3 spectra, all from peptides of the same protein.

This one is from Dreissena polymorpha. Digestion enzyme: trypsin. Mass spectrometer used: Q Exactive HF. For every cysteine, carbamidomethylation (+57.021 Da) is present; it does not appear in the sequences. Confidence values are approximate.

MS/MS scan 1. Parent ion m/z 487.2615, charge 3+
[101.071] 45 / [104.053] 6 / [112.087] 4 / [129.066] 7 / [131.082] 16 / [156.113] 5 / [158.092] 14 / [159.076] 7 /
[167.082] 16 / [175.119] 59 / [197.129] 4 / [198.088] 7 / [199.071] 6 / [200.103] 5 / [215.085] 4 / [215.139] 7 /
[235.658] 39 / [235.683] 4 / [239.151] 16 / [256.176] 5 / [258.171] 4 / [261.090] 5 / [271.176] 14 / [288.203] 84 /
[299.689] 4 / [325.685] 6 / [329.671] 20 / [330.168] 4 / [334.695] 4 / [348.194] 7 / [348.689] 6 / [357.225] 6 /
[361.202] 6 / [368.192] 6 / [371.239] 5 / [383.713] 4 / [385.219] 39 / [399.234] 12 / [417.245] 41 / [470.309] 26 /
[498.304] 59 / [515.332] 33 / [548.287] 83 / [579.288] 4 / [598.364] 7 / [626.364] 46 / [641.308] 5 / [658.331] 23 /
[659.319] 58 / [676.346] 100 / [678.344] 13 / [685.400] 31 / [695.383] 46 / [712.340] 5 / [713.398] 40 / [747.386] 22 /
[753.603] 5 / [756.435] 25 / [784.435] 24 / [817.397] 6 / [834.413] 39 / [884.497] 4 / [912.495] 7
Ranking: {"VREIQSAQMEIR": "99%"}
Peak identities: 676.346 y5, 288.203 y2, 548.287 y4, 175.119 y1, 498.304 b4, 659.319 y5-NH3, 695.383 b6-H2O, 626.364 b5, 101.071 immonium Q, 417.245 y3, 713.398 b6, 385.219 b3, 834.413 y7, 685.400 a6, 470.309 a4, 756.435 a7, 784.435 b7, 658.331 y5-H2O, 747.386 y6, 329.671 y5-H2O 2+, 239.151 b2-NH3, 131.082 internal SA-CO, 271.176 y2-NH3, 158.092 y1-NH3, 399.234 y3-H2O, 912.495 b8, 348.194 b6-H2O 2+, 598.364 a5, 159.076 internal SA, 104.053 immonium M, 368.192 b3-NH3, 357.225 a3, 817.397 y7-NH3, 348.689 b6-NH3 2+, 200.103 internal AQ, 261.090 internal ME, 256.176 b2, 112.087 immonium R-NH3, 884.497 a8, 330.168 y5-NH3 2+, 383.713 b7-H2O 2+

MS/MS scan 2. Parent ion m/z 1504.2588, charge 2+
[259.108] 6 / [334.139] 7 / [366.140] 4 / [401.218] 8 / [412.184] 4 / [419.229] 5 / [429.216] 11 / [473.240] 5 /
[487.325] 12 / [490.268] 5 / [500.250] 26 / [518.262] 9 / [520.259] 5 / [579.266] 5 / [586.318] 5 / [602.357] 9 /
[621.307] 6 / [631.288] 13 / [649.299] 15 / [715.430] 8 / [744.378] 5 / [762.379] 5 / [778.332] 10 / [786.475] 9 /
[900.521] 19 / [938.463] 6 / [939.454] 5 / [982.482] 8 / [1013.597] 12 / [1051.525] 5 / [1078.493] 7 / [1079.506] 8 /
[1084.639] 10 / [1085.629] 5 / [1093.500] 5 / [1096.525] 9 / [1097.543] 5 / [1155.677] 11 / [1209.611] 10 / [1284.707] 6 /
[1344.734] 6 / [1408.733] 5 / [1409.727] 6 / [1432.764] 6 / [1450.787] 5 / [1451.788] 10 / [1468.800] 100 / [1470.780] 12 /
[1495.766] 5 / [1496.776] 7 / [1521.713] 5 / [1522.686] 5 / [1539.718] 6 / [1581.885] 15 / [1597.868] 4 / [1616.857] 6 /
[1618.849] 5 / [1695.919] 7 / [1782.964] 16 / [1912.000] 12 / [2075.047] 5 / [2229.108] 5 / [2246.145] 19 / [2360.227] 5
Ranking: {"EFGIAMIGNYESNLPSEAALNALDNILK": "99%"}
Peak identities: 1468.800 y14, 500.250 b5-H2O, 900.521 y8, 2246.145 y21, 1782.964 y17, 1581.885 y15, 649.299 b6, 631.288 b6-H2O, 1912.000 y18, 487.325 y4, 1013.597 y9, 1155.677 y11, 429.216 b4-H2O, 1084.639 y10, 1451.788 y14-NH3, 786.475 y7, 602.357 y5, 1096.525 b10, 518.262 b5, 715.430 y6, 1079.506 b10-NH3, 334.139 b3, 1695.919 y16, 1078.493 b10-H2O, 621.307 a6, 259.108 b2-H2O, 1284.707 y12, 1539.718 b14, 2229.108 y21-NH3, 1521.713 b14-H2O, 2075.047 y19, 762.379 b7, 1522.686 b14-NH3, 1450.787 y14-H2O, 1495.766 precursor-NH3 2+, 490.268 a5, 744.378 b7-H2O

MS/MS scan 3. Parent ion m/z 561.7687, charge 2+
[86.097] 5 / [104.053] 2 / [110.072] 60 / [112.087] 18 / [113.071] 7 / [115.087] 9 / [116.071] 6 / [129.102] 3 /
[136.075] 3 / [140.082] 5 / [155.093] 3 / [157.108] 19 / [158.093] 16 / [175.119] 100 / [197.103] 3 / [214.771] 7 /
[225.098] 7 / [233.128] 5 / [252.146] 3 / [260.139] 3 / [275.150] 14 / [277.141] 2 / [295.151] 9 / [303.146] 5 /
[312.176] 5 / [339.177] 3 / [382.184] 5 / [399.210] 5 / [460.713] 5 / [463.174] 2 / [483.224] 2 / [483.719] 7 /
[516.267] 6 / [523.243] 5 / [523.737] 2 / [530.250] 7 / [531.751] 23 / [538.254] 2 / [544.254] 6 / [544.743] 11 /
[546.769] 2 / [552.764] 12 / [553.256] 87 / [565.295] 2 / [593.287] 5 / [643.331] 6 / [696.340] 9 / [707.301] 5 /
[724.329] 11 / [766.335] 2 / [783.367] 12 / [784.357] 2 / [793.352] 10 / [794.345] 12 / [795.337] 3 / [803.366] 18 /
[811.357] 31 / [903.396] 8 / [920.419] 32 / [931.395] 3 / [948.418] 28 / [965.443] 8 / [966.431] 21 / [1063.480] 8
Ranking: {"RYCLMSHR": "99%"}
Peak identities: 175.119 y1, 553.256 precursor-NH3 2+, 110.072 immonium H, 920.419 a7, 811.357 b6, 948.418 b7, 966.431 y7, 157.108 y1-H2O, 803.366 y6, 112.087 immonium R-NH3, 158.093 y1-NH3, 783.367 a6, 552.764 precursor-H2O 2+, 724.329 b5, 793.352 b6-H2O, 295.151 y2-NH3, 225.098 internal SH, 483.719 y7 2+, 530.250 y4, 643.331 y5, 707.301 b5-NH3, 303.146 b2-NH3, 382.184 y3-NH3, 399.210 y3, 593.287 b4, 86.097 immonium L/I, 312.176 y2, 931.395 b7-NH3, 197.103 internal SH-CO, 136.075 immonium Y, 565.295 a4, 104.053 immonium M, 463.174 b3-NH3

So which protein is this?
Peptidoglycan-recognition protein (DPMN_056893, A0A9D4CSJ6).

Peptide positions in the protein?
VREIQSAQMEIR (71-82), EFGIAMIGNYESNLPSEAALNALDNILK (119-146), RYCLMSHR (157-164).

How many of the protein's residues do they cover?
Residue count: 48 covered of 190 total (25%).